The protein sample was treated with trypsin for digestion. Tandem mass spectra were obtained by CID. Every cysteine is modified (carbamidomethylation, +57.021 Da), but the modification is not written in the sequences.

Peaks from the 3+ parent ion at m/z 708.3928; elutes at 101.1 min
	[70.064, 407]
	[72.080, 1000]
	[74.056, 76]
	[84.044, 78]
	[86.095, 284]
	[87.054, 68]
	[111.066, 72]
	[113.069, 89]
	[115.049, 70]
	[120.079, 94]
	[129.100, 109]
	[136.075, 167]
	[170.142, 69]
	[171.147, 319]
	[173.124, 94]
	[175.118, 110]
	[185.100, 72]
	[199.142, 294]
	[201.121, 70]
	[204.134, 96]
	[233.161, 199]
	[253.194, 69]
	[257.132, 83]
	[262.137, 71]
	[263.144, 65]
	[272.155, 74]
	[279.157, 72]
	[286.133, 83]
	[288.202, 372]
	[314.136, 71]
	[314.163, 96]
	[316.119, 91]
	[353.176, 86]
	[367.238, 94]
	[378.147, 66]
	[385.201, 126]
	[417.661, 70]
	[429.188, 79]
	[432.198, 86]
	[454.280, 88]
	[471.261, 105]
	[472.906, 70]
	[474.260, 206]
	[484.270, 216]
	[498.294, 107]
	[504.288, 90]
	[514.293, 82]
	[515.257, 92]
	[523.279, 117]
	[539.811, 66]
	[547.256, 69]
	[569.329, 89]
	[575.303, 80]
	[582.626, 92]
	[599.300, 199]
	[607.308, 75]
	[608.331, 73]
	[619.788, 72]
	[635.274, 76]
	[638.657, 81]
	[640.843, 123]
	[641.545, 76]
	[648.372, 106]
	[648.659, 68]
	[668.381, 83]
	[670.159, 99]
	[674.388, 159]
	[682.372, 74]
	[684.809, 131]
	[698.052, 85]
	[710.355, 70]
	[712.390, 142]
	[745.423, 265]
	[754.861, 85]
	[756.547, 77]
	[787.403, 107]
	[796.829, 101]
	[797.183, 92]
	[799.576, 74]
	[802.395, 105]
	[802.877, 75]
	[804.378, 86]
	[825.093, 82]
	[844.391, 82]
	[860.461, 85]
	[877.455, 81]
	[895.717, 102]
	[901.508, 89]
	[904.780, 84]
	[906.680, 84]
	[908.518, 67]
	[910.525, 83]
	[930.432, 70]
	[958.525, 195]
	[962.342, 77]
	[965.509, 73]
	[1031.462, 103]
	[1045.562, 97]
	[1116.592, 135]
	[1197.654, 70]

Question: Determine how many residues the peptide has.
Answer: Length: 22 residues.

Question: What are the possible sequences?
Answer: VVDAVDIPVVASGGVASLADIR, almost certain

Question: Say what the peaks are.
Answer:
70.064 → immonium P
72.080 → immonium V
86.095 → immonium L/I
87.054 → GG-CO internal
115.049 → GG internal
171.147 → a_2
175.118 → y_1
199.142 → b_2
201.121 → SL internal
288.202 → y_2
314.163 → b_3
385.201 → b_4
471.261 → y_10-NH3^2
474.260 → y_4
484.270 → b_5
523.279 → y_11^2
569.329 → y_5-H2O
599.300 → b_6
608.331 → y_13^2
674.388 → y_6
712.390 → b_7
745.423 → y_7
901.508 → y_9
908.518 → b_9
958.525 → y_10
1045.562 → y_11
1116.592 → y_12
1197.654 → y_13-H2O

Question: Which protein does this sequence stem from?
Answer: 1-(5-phosphoribosyl)-5-[(5-phosphoribosylamino)methylideneamino] imidazole-4-carboxamide isomerase (hisA, I3R8T5), residues 188 to 209.

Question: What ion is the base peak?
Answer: m/z 72.080: immonium V, the immonium ion of valine.